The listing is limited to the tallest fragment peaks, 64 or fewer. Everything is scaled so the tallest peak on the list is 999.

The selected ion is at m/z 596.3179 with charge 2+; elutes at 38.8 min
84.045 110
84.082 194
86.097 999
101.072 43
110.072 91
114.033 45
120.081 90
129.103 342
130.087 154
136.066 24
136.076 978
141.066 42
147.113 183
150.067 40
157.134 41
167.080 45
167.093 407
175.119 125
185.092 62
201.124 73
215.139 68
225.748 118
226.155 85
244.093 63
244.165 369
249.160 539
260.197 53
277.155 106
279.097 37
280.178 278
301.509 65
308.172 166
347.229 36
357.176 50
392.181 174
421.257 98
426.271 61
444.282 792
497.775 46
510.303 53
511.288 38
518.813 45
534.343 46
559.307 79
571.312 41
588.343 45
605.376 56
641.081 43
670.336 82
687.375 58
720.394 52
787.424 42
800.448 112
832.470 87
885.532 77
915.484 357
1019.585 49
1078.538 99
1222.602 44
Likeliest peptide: IYDLQDPSIK - confident, 99%
Modifications: none; Formula: C54H86N12O18; Calculated monoisotopic mass: 1190.6183 Da; Error: +2.5 ppm; Observed mass: 1190.621 Da; Order not shown by the fragments: none
Matched peaks: [(84.045, "Imm-Q-NH3"), (84.082, "Imm-K-NH3"), (86.097, "Imm-L/I"), (101.072, "Imm-Q"), (129.103, "y1-H2O"), (130.087, "y1-NH3"), (136.076, "Imm-Y"), (147.113, "y1"), (167.080, "int PS-H2O"), (185.092, "int PS"), (201.124, "int SI"), (244.093, "int QD"), (249.160, "a2"), (260.197, "y2"), (277.155, "b2"), (279.097, "int YD"), (347.229, "y3"), (357.176, "int DLQ"), (392.181, "b3"), (426.271, "y4-H2O"), (444.282, "y4"), (559.307, "y5"), (670.336, "y6-NH3"), (687.375, "y6"), (800.448, "y7"), (915.484, "y8"), (1078.538, "y9")]

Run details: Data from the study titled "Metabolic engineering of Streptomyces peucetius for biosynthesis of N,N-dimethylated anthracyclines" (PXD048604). The biological material was derived from Streptomyces peucetius subsp. caesius. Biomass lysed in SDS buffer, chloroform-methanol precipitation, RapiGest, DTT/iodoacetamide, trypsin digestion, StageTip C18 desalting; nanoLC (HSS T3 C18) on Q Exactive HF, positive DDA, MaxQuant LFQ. Protease used: trypsin. Instrument used: Q Exactive HF. Fragmentation used: HCD.